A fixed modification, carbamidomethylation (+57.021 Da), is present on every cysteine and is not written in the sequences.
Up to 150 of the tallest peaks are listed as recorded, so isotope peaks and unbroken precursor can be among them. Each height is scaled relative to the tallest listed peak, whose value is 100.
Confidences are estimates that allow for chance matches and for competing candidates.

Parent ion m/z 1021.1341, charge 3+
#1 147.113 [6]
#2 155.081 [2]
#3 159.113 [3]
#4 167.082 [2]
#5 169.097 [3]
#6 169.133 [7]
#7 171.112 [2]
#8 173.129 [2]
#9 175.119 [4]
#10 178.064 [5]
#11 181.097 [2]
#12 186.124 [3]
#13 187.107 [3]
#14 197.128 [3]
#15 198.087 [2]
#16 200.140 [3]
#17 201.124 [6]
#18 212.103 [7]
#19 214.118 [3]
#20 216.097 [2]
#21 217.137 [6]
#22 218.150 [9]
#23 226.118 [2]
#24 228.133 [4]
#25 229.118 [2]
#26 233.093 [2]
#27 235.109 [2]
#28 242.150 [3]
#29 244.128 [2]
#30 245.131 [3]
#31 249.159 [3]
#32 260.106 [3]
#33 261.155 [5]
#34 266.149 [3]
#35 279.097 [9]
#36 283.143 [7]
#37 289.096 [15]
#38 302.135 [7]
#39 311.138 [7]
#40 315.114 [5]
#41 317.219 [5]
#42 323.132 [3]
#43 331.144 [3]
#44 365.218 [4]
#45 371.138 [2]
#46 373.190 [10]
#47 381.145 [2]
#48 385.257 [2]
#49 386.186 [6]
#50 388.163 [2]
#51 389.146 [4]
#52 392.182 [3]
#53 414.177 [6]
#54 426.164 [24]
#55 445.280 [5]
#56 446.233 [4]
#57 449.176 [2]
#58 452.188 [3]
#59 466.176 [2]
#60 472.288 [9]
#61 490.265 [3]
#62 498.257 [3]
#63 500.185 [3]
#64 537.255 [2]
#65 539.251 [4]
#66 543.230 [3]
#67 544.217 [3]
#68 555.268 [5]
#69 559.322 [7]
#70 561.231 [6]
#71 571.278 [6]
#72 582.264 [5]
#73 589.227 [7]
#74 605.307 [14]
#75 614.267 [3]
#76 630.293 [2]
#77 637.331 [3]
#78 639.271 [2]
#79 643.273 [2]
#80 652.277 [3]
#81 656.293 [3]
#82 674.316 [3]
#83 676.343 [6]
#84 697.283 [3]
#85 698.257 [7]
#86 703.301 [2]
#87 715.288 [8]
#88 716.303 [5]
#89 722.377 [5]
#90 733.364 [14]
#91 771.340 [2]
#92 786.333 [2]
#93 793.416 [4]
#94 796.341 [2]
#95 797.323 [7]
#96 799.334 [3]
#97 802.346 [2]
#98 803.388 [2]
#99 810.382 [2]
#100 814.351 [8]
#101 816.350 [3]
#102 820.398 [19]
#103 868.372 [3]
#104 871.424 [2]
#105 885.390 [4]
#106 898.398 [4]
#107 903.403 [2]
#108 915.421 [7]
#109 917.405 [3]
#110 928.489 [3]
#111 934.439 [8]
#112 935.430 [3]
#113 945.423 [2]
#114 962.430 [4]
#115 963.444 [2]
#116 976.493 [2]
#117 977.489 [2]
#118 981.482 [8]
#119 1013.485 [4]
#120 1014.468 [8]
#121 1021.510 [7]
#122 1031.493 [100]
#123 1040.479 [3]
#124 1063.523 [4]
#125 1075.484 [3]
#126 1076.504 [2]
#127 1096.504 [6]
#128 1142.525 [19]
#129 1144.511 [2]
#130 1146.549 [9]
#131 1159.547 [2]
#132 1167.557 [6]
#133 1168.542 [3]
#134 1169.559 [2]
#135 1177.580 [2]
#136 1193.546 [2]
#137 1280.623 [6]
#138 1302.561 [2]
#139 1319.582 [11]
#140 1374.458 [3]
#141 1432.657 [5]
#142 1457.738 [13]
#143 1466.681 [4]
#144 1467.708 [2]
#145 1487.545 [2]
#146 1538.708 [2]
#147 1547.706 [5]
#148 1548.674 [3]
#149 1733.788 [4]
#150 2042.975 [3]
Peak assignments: y10+ = 1031.49, b3+ = 426.16, y8+ = 820.40, y11-NH3+ = 1142.53, int(CQ) = 289.10, y5+ = 605.31, y7+ = 733.36, y12+ = 1319.58, b2+ = 279.10, y2+ = 218.15, y10-NH3+ = 1014.47, y9+ = 934.44, int(FY) = 311.14, int(SVD) = 302.14, int(PV-CO) = 169.13, b4+ = 589.23, b7+ = 915.42, int(PN) = 212.10, int(FY-CO) = 283.14, a4+ = 561.23, y1+ = 147.11, y6+ = 676.34, y2-NH3+ = 201.12, int(VCGP) = 414.18, y11-H2O++ = 571.28, y4+ = 445.28, int(CGP) = 315.11, y3+ = 317.22, y13+ = 1432.66, y14+ = 1547.71, int(DLC) = 389.15, int(IN) = 228.13, y10-H2O+ = 1013.49, b7-NH3+ = 898.40, int(DFYI) = 539.25, y16+ = 1733.79, int(VS) = 187.11, y3++ = 159.11, int(VC) = 260.11, b6-NH3+ = 799.33, int(NV) = 214.12, b6+ = 816.35, int(NV-CO) = 186.12, int(PV) = 197.13, y9-NH3+ = 917.41, int(PVSVD) = 498.26, y2-H2O+ = 200.14, int(YINV) = 490.27, int(VS-H2O) = 169.10, int(DL) = 229.12, int(SGA-H2O) = 198.09, int(CQV) = 388.16, int(QP) = 226.12, y11+ = 1159.55, int(GP) = 155.08, int(SGA) = 216.10, int(VA) = 171.11, y12-NH3+ = 1302.56
Interpretation: YDFYINVCGPVSVDLCQPNSGACQVAK, probability 0.99
Mods: only the fixed ones
Explained intensity: 57%
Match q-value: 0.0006
Order not fixed by the main ion series: Y1-D2, I5-N6, C8-V11, S12-V13

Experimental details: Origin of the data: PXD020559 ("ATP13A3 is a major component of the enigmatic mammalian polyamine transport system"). Species of origin: Cricetulus griseus. The study asks why mutant Chinese hamster ovary cells (CHO-MG) take up less polyamine and resist the polyamine synthesis inhibitor MGBG. Label-free membrane proteomics compared four biological replicates each of wild-type CHO and CHO-MG cells, alongside genome sequencing and knockdown or complementation of ATP13A3. Protease: trypsin. Note that the instrument was Q Exactive HF. Where isotope peaks gave a fragment's charge, it was converted to its singly charged m/z.